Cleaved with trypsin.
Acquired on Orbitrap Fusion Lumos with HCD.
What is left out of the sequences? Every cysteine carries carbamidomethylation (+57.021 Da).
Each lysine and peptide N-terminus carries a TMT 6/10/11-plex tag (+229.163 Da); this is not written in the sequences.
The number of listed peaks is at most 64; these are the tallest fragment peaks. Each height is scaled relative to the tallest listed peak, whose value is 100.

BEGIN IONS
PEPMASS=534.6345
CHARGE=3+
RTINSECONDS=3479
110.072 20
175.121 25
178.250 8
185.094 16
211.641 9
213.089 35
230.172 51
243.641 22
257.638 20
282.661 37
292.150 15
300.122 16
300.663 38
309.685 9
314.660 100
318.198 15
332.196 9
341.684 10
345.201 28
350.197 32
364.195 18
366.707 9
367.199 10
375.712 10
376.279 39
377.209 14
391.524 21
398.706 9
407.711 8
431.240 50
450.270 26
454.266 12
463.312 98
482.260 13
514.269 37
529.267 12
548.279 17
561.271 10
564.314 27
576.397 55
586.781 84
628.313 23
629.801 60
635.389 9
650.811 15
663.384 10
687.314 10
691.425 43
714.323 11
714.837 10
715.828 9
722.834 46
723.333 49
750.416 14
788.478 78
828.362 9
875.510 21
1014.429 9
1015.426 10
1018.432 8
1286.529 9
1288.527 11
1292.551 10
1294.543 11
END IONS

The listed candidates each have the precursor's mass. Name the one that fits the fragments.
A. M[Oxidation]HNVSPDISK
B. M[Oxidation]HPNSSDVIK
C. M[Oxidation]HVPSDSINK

Result: A, M[Oxidation]HNVSPDISK.

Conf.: firm, 99%
Labelled peaks: 314.660 = b3 2+ | 463.312 = y2 | 788.478 = y5 | 576.397 = y3 | 230.172 = tag ion | 691.425 = y4 | 376.279 = y1 | 514.269 = b2 | 564.314 = b3-CH4SO | 450.270 = b2-CH4SO | 628.313 = b3 | 875.510 = y6 | 110.072 = imm(H) | 257.638 = b2 2+ | 364.195 = b4 2+ | 300.122 = SPD internal | 750.416 = b5-CH4SO | 377.209 = b1 | 663.384 = b4-CH4SO | 398.706 = b5-H2O 2+ | 407.711 = b5 2+